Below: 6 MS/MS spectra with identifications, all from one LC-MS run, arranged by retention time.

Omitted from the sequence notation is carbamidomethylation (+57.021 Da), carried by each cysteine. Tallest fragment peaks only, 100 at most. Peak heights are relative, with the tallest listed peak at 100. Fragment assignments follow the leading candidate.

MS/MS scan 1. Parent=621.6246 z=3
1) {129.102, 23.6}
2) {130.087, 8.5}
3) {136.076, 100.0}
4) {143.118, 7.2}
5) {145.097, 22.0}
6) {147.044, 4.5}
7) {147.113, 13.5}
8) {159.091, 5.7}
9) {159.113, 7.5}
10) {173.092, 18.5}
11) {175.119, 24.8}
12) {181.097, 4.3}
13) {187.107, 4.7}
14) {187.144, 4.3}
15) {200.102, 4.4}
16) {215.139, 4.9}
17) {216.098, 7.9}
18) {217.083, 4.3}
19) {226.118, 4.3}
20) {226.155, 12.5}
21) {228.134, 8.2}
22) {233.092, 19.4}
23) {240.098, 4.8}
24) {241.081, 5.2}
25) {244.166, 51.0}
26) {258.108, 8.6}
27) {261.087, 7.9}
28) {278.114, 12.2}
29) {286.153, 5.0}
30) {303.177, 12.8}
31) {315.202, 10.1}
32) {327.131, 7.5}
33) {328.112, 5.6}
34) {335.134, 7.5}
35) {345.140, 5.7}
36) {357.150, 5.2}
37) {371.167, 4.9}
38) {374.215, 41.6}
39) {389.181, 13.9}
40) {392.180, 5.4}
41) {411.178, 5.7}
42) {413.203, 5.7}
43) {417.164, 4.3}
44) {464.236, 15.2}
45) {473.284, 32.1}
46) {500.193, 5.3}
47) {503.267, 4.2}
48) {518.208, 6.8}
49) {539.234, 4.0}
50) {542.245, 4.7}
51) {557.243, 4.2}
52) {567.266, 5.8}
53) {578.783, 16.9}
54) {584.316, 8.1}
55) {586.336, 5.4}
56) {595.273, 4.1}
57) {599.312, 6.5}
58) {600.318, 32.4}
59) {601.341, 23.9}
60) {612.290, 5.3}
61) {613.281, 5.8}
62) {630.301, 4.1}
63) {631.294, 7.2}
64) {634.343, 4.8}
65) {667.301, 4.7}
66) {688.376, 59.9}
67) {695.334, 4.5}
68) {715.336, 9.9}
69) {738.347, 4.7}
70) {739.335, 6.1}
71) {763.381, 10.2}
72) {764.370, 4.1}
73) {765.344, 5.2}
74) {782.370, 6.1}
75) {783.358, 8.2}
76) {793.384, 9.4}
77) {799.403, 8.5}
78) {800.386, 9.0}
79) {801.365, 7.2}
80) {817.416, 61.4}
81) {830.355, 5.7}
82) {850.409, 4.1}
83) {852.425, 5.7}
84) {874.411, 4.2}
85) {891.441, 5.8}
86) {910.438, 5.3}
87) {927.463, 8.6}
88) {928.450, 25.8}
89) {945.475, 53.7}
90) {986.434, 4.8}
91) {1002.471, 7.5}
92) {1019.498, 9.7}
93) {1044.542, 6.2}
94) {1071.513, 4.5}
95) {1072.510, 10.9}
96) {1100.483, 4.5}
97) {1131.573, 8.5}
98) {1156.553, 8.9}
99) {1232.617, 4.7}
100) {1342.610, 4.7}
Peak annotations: 147.113 = y1 +K, 244.166 = y2 +P, 315.202 = y3 +A, 503.267 = y5 +GM, 600.318 = y6 +P, 763.381 = y7 +Y, 891.441 = y8 +Q, 1019.498 = y9 +Q, 1156.553 = y10 +H, 578.783 = y10(2+), 715.336 = y12(2+) +SW, 793.384 = y14(2+) +GV, 850.409 = y15(2+) +N, 278.114 = b2 +YN, 335.134 = b3 +G, 1100.483 = b9, 129.102 = y1-H2O, 130.087 = y1-NH3, 226.155 = y2-H2O, 874.411 = y8-NH3, 1002.471 = y9-NH3, 261.087 = b2-NH3, 389.181 = QYP internal, 411.178 = SWH internal, 539.234 = SWHQ internal, 557.243 = HQQY internal, 136.076 = immonium Y, 159.091 = immonium W
Suggested sequence: YNGVSWHQQYPGMAPK
How sure: 99%
Could also be: none
Formula: C85H119N23O23S
Calculated mass: 1861.8570 Da
Observed mass: 1861.852 Da
Another precursor seems to contribute: TAQDTLTSVQESQVAQR [z=3] - 173.092 = b2, 175.119 = y1, 303.177 = y2, 374.215 = y3, 473.284 = y4, 601.341 = y5, 688.376 = y6, 817.416 = y7, 945.475 = y8, 1044.542 = y9, 1131.573 = y10, 1232.617 = y11

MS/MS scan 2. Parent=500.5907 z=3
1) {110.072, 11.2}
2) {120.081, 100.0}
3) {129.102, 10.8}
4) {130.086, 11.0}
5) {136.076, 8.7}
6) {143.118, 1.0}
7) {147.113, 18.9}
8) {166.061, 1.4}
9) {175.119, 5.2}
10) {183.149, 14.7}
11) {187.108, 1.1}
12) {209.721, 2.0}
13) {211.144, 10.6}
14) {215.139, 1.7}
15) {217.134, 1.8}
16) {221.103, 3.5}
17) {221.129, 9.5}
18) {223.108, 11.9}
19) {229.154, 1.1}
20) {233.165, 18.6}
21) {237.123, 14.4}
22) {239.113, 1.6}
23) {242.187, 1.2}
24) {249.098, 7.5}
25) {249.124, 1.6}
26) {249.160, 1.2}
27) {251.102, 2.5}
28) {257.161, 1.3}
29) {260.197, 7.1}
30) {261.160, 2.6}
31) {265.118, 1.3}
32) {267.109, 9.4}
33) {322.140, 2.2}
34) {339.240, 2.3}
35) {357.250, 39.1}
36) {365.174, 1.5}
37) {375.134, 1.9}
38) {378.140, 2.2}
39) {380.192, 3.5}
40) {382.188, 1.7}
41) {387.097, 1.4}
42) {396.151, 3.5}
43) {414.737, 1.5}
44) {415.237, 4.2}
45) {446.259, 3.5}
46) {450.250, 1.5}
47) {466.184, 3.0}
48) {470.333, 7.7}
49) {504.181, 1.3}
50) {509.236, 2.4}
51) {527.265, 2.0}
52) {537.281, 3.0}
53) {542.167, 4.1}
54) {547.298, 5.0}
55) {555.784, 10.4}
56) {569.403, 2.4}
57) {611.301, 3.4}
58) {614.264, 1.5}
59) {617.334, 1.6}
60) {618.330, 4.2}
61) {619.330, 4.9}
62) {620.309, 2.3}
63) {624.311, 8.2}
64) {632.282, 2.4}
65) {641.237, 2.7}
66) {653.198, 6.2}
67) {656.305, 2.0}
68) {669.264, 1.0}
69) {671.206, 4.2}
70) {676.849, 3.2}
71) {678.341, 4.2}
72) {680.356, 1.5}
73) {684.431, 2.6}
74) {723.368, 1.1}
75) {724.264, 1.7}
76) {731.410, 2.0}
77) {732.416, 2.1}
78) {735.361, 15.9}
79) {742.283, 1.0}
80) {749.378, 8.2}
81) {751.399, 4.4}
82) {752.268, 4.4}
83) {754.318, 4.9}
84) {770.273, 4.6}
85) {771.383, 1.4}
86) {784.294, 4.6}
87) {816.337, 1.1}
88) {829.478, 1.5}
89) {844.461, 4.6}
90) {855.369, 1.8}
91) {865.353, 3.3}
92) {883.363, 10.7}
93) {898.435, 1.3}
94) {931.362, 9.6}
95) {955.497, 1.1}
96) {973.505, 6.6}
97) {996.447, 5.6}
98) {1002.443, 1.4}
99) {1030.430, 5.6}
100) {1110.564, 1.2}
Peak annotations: 147.113 = y1 +K, 260.197 = y2 +L, 357.250 = y3 +P, 470.333 = y4 +L, 569.403 = y5 +V, 684.431 = y6 +D, 844.461 = y7 +C, 973.505 = y8 +E, 1110.564 = y9 +H, 555.784 = y9(2+), 620.309 = y10(2+) +E, 676.849 = y11(2+) +L, 261.160 = b2 +FL, 527.265 = b4 +EH, 656.305 = b5 +E, 816.337 = b6 +C, 931.362 = b7 +D, 466.184 = b7(2+), 1030.430 = b8 +V, 129.102 = y1-H2O, 130.086 = y1-NH3, 242.187 = y2-H2O, 339.240 = y3-H2O, 955.497 = y8-H2O, 611.301 = y10-H2O(2+), 233.165 = a2, 183.149 = LP-CO internal, 211.144 = LP internal, 239.113 = EH-CO internal, 249.098 = EH-H2O internal, 267.109 = EH internal, 375.134 = CDV internal, 378.140 = EHE-H2O internal, 380.192 = LEH internal, 396.151 = EHE internal, 509.236 = LEHE internal, 542.167 = HECD internal, 110.072 = immonium H, 120.081 = immonium F
Suggested sequence: FLEHECDVLPLK
How sure: 99%
Could also be: none
Formula: C68H106N16O20S
Calculated mass: 1498.7490 Da
Observed mass: 1498.750 Da

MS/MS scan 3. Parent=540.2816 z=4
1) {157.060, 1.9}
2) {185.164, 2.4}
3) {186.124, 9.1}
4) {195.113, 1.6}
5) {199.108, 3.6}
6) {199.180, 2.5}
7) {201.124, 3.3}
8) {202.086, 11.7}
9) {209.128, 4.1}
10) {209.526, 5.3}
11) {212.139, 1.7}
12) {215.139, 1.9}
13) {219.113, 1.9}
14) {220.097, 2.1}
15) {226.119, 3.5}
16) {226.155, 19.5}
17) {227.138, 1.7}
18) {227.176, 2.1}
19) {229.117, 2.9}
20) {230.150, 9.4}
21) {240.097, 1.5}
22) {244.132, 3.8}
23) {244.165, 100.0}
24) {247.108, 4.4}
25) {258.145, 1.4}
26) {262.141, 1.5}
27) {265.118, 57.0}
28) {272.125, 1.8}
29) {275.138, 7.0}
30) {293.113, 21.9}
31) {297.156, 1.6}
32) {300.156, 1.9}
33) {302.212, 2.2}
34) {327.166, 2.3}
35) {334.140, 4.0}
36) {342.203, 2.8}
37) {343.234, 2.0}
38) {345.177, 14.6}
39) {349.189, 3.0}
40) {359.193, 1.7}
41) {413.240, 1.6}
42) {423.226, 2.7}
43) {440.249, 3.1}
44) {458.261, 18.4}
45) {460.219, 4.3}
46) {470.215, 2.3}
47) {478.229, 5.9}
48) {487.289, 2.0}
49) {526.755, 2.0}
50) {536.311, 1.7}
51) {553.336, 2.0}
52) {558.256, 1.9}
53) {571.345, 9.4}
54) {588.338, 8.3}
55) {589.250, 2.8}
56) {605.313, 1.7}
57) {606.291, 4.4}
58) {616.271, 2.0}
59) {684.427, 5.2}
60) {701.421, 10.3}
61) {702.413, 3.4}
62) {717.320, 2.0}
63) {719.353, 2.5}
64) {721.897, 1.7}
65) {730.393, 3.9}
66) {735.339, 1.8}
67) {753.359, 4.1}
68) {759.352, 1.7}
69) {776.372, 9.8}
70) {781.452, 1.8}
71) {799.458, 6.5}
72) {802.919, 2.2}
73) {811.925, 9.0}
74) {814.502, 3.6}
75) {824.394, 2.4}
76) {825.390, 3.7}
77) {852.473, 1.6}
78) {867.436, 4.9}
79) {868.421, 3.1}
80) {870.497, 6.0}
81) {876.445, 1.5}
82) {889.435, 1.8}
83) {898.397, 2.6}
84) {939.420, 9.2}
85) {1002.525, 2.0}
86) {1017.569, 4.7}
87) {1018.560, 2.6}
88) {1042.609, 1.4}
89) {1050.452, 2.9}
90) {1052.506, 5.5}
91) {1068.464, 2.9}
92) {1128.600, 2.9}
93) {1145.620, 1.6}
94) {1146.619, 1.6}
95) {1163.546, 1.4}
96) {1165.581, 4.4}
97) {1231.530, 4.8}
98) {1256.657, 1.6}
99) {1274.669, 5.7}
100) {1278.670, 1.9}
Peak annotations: 244.165 = y2 +PK, 359.193 = y3 +D, 487.289 = y4 +K, 588.338 = y5 +T, 701.421 = y6 +L, 814.502 = y7 +L, 1042.609 = y9 +DL, 293.113 = b2 +YE, 898.397 = b7, 1231.530 = b10 +FAD, 616.271 = b10(2+), 226.155 = y2-H2O, 227.138 = y2-NH3, 342.203 = y6-H2O(2+), 265.118 = a2, 300.156 = ADL internal, 327.166 = TKD-H2O internal, 334.140 = FAD internal, 343.234 = LTK internal, 345.177 = TKD internal, 349.189 = YGK internal, 413.240 = ADLL internal, 458.261 = LTKD internal, 478.229 = EYGK internal
Suggested sequence: YEYGKEQFADLLLTKDPK
How sure: 99%
Could also be: none
Formula: C100H152N22O31
Calculated mass: 2157.0994 Da
Observed mass: 2157.097 Da

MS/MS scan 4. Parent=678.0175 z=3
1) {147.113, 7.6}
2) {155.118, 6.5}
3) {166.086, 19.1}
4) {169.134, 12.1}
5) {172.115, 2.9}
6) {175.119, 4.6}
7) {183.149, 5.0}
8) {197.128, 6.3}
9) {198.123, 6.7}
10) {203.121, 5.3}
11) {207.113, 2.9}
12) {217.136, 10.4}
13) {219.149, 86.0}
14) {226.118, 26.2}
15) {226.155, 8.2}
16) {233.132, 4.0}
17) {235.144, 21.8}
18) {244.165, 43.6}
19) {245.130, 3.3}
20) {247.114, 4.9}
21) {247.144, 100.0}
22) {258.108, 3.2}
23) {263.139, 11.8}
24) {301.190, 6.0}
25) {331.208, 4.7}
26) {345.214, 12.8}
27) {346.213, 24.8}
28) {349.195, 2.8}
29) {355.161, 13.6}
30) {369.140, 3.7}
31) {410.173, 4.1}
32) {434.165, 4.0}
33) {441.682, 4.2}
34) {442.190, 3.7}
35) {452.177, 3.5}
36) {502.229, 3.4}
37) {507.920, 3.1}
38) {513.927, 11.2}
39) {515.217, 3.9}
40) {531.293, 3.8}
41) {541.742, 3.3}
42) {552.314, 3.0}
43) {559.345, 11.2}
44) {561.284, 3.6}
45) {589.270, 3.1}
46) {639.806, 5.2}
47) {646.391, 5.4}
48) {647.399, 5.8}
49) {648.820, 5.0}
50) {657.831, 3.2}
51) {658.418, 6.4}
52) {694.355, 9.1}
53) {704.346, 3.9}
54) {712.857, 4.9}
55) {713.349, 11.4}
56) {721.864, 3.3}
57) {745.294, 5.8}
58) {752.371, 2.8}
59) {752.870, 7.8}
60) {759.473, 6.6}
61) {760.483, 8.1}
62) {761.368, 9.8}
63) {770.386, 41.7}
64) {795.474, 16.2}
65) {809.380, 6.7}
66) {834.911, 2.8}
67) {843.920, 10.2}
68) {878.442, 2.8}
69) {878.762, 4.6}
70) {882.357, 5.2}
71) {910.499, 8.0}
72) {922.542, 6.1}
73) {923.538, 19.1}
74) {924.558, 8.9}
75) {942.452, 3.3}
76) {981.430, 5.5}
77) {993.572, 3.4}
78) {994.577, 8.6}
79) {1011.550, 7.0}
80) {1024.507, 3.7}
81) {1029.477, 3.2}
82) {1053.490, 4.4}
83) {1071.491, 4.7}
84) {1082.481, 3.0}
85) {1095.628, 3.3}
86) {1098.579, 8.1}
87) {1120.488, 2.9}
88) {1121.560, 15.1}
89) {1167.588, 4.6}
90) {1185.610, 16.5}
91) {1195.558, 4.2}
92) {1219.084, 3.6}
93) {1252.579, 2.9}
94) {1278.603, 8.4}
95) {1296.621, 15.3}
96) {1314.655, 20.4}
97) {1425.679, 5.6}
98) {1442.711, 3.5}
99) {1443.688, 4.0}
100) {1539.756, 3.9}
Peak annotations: 147.113 = y1 +K, 244.165 = y2 +P, 345.214 = y3 +T, 559.345 = y5 +TL, 658.418 = y6 +V, 795.474 = y7 +H, 910.499 = y8 +D, 1011.550 = y9 +T, 1098.579 = y10 +S, 1185.610 = y11 +S, 1314.655 = y12 +E, 657.831 = y12(2+), 1442.711 = y13 +Q, 721.864 = y13(2+), 1539.756 = y14 +P, 770.386 = y14(2+), 843.920 = y15(2+) +F, 247.144 = b2 +VF, 346.213 = b3 +V, 226.155 = y2-H2O, 648.820 = y12-H2O(2+), 1425.679 = y13-NH3, 712.857 = y13-H2O(2+), 713.349 = y13-NH3(2+), 834.911 = y15-H2O(2+), 219.149 = a2, 198.123 = PQ-CO internal, 226.118 = PQ internal, 245.130 = FP internal, 258.108 = QE internal, 355.161 = PQE internal, 502.229 = FPQE internal
Suggested sequence: VFVFPQESSTDHVTLTPK
How sure: 99%
Could also be: none
Formula: C93H142N22O29
Calculated mass: 2031.0313 Da
Observed mass: 2031.031 Da

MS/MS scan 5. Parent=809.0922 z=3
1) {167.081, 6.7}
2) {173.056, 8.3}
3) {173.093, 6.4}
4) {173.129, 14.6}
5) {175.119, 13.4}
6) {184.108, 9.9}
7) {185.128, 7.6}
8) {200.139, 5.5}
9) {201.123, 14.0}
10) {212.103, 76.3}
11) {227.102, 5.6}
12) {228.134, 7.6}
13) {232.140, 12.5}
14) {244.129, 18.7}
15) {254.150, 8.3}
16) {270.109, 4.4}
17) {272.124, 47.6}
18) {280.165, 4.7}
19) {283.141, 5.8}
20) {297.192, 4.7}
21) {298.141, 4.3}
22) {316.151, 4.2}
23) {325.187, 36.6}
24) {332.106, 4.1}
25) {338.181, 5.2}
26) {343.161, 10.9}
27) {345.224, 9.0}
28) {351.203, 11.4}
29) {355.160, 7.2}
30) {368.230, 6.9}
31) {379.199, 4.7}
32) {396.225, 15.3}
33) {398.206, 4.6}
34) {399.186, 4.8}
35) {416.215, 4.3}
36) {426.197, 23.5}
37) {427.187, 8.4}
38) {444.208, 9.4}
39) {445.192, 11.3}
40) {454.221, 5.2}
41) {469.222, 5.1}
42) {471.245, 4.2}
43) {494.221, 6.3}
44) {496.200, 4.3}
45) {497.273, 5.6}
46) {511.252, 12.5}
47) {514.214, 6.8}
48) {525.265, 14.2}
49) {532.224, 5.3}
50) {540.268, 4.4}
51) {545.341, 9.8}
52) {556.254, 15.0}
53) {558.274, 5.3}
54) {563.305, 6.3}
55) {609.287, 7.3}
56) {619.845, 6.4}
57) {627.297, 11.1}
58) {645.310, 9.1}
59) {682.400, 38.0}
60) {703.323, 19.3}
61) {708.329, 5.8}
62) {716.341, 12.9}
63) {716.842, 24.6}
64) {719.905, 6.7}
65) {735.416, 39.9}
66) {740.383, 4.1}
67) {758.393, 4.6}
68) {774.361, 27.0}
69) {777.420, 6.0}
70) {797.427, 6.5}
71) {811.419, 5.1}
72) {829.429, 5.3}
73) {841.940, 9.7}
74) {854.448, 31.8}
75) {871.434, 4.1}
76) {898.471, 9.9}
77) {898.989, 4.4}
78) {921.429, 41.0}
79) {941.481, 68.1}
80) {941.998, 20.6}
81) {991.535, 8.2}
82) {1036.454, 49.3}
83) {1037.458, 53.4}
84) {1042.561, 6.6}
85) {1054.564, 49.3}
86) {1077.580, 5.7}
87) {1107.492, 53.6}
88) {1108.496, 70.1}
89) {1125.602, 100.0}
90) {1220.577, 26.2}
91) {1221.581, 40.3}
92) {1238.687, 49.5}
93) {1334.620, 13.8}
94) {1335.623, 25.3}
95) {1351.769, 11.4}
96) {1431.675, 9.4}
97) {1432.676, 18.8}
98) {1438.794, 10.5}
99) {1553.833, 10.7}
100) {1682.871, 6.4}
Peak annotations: 175.119 = y1 +R, 232.140 = y2 +G, 345.224 = y3 +I, 545.341 = y5 +SI, 682.400 = y6 +H, 797.427 = y7 +D, 854.448 = y8 +G, 941.481 = y9 +S, 471.245 = y9(2+), 1054.564 = y10 +L, 1125.602 = y11 +A, 563.305 = y11(2+), 1238.687 = y12 +I, 619.845 = y12(2+), 1351.769 = y13 +L, 1438.794 = y14 +S, 719.905 = y14(2+), 1553.833 = y15 +D, 777.420 = y15(2+), 1682.871 = y16 +E, 841.940 = y16(2+), 941.998 = y18(2+) +SL, 991.535 = y19(2+) +V, 1077.580 = y21(2+) +AT, 173.056 = b2 +DG, 272.124 = b3 +V, 343.161 = b4 +A, 444.208 = b5 +T, 426.197 = b5-H2O, 525.265 = b6-H2O, 244.129 = a3, 416.215 = a5, 228.134 = GVA internal, 298.141 = DSL-H2O internal, 316.151 = DSL internal, 332.106 = EDS internal, 445.192 = SLED internal
Suggested sequence: DGVATVSLEDSLIALSGDHSIIGR
How sure: 99%
Could also be: none
Formula: C103H173N29O38
Calculated mass: 2424.2496 Da
Observed mass: 2424.255 Da
Another precursor seems to contribute: IAPNLADFAFSMYR [z=2] - 185.128 = b2, 338.181 = y2, 396.225 = b4, 469.222 = y3, 556.254 = y4, 703.323 = y5, 774.361 = y6, 921.429 = y7, 1036.454 = y8, 1107.492 = y9, 1220.577 = y10, 1334.620 = y11, 1431.675 = y12

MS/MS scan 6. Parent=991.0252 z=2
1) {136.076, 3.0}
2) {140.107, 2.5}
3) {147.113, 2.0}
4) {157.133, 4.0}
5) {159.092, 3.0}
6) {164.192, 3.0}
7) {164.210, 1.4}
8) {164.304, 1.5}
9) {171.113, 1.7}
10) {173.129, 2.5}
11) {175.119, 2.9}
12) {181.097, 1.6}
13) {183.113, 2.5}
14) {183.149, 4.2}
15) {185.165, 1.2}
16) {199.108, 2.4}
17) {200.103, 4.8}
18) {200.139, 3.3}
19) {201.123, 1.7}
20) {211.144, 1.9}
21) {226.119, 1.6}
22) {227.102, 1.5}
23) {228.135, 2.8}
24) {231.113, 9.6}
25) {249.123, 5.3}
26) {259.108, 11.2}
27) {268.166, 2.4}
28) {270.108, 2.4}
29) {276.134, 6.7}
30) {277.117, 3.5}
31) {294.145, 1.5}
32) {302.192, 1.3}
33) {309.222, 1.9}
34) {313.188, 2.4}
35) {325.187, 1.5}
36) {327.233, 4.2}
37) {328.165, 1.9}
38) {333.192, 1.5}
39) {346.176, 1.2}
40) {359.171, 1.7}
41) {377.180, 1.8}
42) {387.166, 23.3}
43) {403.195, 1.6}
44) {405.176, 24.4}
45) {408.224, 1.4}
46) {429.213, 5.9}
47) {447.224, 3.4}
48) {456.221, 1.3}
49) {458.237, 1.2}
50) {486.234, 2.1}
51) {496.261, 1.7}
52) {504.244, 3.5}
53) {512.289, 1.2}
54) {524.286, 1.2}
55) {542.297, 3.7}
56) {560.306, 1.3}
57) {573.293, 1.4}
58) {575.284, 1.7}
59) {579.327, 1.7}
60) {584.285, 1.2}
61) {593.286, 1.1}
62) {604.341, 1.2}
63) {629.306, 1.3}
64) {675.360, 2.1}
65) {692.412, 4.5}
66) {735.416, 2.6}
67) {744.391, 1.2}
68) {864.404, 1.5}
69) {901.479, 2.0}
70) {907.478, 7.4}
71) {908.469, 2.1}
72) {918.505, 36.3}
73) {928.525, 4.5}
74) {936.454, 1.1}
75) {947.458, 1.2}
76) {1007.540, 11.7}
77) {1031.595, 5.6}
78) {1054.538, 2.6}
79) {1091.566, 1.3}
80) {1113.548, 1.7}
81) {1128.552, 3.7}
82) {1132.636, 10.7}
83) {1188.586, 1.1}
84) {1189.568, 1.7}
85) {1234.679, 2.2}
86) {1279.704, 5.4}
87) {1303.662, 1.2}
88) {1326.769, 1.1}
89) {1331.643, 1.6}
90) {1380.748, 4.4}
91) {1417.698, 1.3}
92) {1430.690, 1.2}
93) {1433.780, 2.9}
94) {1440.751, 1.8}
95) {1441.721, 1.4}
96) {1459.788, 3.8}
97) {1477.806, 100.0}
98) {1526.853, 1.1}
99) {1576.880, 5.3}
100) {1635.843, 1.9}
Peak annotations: 175.119 = y1 +R, 579.327 = y4 +YQL, 692.412 = y5 +L, 918.505 = y7 +PE, 1031.595 = y8 +I, 1132.636 = y9 +T, 1279.704 = y10 +F, 1380.748 = y11 +T, 1477.806 = y12 +P, 1576.880 = y13 +V, 277.117 = b2 +EF, 405.176 = b3 +Q, 504.244 = b4 +V, 901.479 = y7-NH3, 1459.788 = y12-H2O, 259.108 = b2-H2O, 387.166 = b3-H2O, 486.234 = b4-H2O, 249.123 = a2, 377.180 = a3, 171.113 = PT-CO internal, 181.097 = PT-H2O internal, 183.149 = IP-CO internal, 199.108 = PT internal, 200.139 = QV-CO internal, 211.144 = IP internal, 227.102 = PE internal, 228.135 = QV internal, 276.134 = FQ internal, 325.187 = QVP internal, 328.165 = PTF-H2O internal, 346.176 = PTF internal, 447.224 = PTFT internal, 560.306 = PTFTI internal, 744.391 = PELYQL internal, 136.076 = immonium Y
Suggested sequence: EFQVPTFTIPELYQLR
How sure: 99%
Could also be: none
Formula: C94H141N21O26
Calculated mass: 1980.0357 Da
Observed mass: 1980.036 Da

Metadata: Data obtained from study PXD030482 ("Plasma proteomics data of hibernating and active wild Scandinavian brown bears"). This one is from Ursus arctos arctos. Plasma proteomics of wild subadult Scandinavian brown bears sampled during hibernation (winter) and in the active state (summer). Paired winter and summer samples from the same bears allow identification of proteins linked to hibernation physiology. Proteins were subjected to digestion with trypsin. Data were collected with HCD fragmentation on Q Exactive HF.